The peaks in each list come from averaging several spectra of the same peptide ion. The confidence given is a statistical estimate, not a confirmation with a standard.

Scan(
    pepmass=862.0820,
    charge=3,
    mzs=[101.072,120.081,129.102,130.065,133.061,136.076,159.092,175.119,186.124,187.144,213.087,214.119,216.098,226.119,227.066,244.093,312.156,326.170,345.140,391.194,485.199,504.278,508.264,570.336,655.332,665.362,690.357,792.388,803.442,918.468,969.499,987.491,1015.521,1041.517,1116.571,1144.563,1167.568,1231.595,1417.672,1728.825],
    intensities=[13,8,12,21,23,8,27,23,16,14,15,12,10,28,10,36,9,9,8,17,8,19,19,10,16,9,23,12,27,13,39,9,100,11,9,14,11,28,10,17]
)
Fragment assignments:
175.119	y1 +R
391.194	y3 +SE
504.278	y4 +I
690.357	y5 +W
803.442	y6 +L
918.468	y7 +D
1015.521	y8 +P
508.264	y8++
1144.563	y9 +E
1231.595	y10 +S
1417.672	y11 +W
1728.825	y14 +PVD
1041.517	y17++ +PQK
244.093	b2 +DQ
345.140	b3 +T
1167.568	b11
227.066	b2-NH3
485.199	b5-H2O
216.098	a2
213.087	internal PD
226.119	internal PQ
312.156	internal PVD
326.170	internal PDL
665.362	internal PQKPVD
101.072	Imm-Q
159.092	Imm-W
Leading candidate: DQTGTPQKPVDWSEPDLWISER - very high, 99%
PTMs: none
Calculated mass: 2583.2241 Da
Cleavages seen: 14 of 21
Order not fixed by the main ion series: D1-Q2, G4-T5, P6-K8, P9-D11, S20-E21

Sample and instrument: The sample was obtained from Escherichia coli. Fragmented using HCD.